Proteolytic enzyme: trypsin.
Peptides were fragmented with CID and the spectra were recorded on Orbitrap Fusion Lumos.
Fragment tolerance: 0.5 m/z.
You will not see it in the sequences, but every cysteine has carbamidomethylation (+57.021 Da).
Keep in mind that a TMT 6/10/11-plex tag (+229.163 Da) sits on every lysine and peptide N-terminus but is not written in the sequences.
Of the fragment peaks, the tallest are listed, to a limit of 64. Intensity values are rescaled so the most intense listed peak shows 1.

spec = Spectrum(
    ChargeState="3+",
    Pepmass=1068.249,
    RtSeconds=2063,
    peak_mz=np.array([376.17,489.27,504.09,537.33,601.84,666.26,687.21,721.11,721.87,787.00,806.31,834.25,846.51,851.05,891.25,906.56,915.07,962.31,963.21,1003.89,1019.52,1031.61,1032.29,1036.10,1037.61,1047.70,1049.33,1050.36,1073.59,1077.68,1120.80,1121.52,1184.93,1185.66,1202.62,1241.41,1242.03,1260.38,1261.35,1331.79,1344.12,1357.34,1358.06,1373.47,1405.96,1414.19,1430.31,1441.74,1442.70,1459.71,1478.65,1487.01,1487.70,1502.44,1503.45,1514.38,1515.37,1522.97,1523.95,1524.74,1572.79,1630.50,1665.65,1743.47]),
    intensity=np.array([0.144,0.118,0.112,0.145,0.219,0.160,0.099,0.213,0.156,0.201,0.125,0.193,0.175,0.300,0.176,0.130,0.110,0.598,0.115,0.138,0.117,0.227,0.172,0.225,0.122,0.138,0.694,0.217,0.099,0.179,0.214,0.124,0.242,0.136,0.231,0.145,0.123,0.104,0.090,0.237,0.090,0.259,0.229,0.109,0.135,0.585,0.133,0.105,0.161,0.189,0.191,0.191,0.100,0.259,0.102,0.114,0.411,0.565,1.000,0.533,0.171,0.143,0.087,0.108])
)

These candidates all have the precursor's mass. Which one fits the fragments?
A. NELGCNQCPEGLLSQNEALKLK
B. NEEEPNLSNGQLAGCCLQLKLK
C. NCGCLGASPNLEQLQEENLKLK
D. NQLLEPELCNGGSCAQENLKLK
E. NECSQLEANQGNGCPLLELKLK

Option: C; peptide: NCGCLGASPNLEQLQEENLKLK. Counting the matched b and y ions gives 6 for A, 8 for B, 32 for C, 12 for D and 11 for E.

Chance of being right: 99%
What each peak is: {"1049.33": "b8", "962.31": "b7", "1414.19": "b21^2", "851.05": "y10^2", "1502.44": "b12", "1184.93": "y17^2", "1331.79": "y7", "1202.62": "y6", "1358.06": "b20^2", "601.84": "y6^2", "1050.36": "b8 M+1", "721.11": "b4", "787.00": "y9^2", "834.25": "b5", "1459.71": "y8", "1077.68": "y14^2", "891.25": "b6", "846.51": "y3", "1032.29": "b8-NH3", "1572.79": "y9", "1442.70": "y8-NH3", "666.26": "y7^2", "537.33": "y5^2", "376.17": "y1", "1630.50": "b13", "1430.31": "y21^2", "906.56": "y11-H2O^2", "1121.52": "y15^2", "1242.03": "y18^2", "489.27": "y2", "963.21": "b7 M+1", "504.09": "b2", "1373.47": "b11", "1441.74": "y8-H2O", "1260.38": "b10", "1503.45": "b12 M+1", "1073.59": "y5", "687.21": "b11^2", "1261.35": "b10 M+1"}